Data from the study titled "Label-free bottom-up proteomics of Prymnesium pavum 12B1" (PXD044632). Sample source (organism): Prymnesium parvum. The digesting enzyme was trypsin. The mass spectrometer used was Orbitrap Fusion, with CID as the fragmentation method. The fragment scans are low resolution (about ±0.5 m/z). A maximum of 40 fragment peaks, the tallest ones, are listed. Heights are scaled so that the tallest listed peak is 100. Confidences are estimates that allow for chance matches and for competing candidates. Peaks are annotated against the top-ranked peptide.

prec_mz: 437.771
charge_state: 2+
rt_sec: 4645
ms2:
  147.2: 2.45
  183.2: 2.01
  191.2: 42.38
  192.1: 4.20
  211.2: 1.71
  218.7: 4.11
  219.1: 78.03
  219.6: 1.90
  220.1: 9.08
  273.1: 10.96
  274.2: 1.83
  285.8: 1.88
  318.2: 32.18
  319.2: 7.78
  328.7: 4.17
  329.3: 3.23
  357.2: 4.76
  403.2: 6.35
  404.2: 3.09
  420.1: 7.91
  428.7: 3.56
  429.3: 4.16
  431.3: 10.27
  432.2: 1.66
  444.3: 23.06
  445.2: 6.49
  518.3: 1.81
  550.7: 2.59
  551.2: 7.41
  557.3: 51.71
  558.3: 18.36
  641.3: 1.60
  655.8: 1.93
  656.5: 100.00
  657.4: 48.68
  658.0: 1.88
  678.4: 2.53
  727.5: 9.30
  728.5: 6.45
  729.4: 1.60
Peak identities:
- y1, 147.2
- y3, 357.2
- y4, 444.3
- y5, 557.3
- y6, 656.5
- y6^2+, 328.7
- y7, 727.5
- b2, 219.1
- b3, 318.2
- b4, 431.3
- b5, 518.3
- b7, 728.5
- a2, 191.2
- a4, 403.2
- p-18^2+, 428.7
- b4 isotope, 432.2
- y4 isotope, 445.2
- y5 isotope, 558.3
- y6 isotope, 657.4
- b7 isotope, 729.4
Best match: FAVLSPLK (confidence 0.99)
Share of listed intensity explained: 85%
Cleavages seen: 6 of 7
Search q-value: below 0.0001
Taxon: Prymnesium parvum
Stretches of unproven order: P6-L7